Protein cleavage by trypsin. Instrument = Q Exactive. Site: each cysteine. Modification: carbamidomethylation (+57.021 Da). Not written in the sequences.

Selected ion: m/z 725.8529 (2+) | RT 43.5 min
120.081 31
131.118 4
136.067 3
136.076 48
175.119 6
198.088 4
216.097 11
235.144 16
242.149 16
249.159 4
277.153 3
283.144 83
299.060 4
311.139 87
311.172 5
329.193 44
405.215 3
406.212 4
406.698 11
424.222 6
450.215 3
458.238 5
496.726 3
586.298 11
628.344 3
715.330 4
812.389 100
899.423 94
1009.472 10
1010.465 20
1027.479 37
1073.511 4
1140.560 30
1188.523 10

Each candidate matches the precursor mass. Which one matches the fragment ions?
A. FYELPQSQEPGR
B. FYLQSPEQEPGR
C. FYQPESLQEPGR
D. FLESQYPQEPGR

Option: B; peptide: FYLQSPEQEPGR. Tally of matched b and y ions: 6 for A, 13 for B, 6 for C and 4 for D.

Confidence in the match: 0.99
Ion assignments: 175.119 = y1 +R | 329.193 = y3 +PG | 458.238 = y4 +E | 586.298 = y5 +Q | 715.330 = y6 +E | 812.389 = y7 +P | 406.698 = y7++ | 899.423 = y8 +S | 450.215 = y8++ | 1027.479 = y9 +Q | 1140.560 = y10 +L | 311.139 = b2 +FY | 424.222 = b3 +L | 1009.472 = y9-H2O | 406.212 = b3-H2O | 283.144 = a2 | 198.088 = int. QS-H2O | 216.097 = int. QS | 242.149 = int. LQ | 249.159 = int. YL-CO | 277.153 = int. YL | 405.215 = int. YLQ | 120.081 = imm. F | 136.076 = imm. Y